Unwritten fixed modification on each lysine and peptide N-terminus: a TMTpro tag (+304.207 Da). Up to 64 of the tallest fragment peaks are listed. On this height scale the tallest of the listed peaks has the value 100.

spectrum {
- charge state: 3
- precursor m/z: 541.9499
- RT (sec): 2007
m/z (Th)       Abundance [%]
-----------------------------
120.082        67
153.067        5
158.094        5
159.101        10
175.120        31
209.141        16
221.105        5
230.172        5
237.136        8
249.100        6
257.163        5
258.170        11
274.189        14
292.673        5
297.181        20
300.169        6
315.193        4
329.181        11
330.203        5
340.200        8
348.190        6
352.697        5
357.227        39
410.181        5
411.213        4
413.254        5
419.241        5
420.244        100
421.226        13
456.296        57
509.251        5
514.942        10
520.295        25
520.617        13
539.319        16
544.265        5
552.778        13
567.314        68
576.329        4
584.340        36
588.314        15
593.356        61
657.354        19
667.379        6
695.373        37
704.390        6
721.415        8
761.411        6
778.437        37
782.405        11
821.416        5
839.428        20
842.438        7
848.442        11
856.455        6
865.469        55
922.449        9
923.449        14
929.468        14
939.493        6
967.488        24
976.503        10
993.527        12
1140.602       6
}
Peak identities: 420.244 [b1] | 567.314 [b2] | 120.082 [imm(F)] | 593.356 [y5-64] | 456.296 [y4-64] | 865.469 [y8-64] | 357.227 [y3-64] | 778.437 [y7-64] | 695.373 [b3] | 175.120 [y1] | 520.295 [y4] | 967.488 [b6] | 297.181 [y5-64^2] | 839.428 [b5] | 657.354 [y5] | 539.319 [a2] | 209.141 [internal HV-28] | 929.468 [y8] | 274.189 [y2] | 421.226 [y3] | 552.778 [b7^2] | 520.617 [p-64^3] | 993.527 [y9-64] | 782.405 [b4] | 329.181 [y5^2] | 721.415 [y6-64] | 237.136 [internal HV] | 842.438 [y7] | 667.379 [a3] | 939.493 [a6] | 1140.602 [y10-64] | 821.416 [b5-18] | 257.163 [y2-17] | 158.094 [y1-17] | 410.181 [internal SGQH] | 544.265 [b7-17^2]
Proposed peptide: DFQSGQHVM[+15.9949]VR
Match probability: 0.99
Close rivals: none close
PTMs: oxidation on M9
Elemental formula: C63[13C]7H111N19[15N]2O21S
Theoretical neutral mass: 1622.8160 Da
Matched intensity: 79%
Bond coverage: 10 of 10
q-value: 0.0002
Source protein: Vesicle-fusing ATPase (Nsf, P46460)
Protein's organism: Mus musculus
Order taken from the database: none

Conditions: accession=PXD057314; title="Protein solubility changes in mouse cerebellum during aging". Sample from Mus musculus. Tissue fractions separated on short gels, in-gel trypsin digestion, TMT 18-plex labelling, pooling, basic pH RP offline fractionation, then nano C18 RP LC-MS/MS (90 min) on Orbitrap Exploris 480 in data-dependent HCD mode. The sample: run type: fraction series; material: cerebellum; fraction: 54. Proteins were digested with trypsin. Peptides were fragmented with HCD and the spectra were recorded on Orbitrap Exploris 480.